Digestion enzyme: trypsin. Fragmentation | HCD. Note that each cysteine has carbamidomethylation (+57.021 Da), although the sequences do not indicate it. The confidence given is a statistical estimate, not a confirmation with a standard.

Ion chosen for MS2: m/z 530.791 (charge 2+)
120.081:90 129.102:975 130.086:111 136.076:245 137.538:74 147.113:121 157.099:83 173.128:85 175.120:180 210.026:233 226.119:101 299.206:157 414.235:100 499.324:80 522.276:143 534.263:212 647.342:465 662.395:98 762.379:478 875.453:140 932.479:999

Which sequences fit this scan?
KGIDINSGTR
Confidence: confident
Alternative assignments: -

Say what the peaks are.
  175.120 y_1
  534.263 y_5
  647.342 y_6
  762.379 y_7
  875.453 y_8
  932.479 y_9
  299.206 b_3
  414.235 b_4
  522.276 p-NH3++

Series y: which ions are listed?
y1, y5, y6, y7, y8 and y9.

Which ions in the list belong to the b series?
b3 and b4.

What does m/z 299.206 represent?
m/z 299.206 = b_3; the first 3 residues (KGI), charge 1+.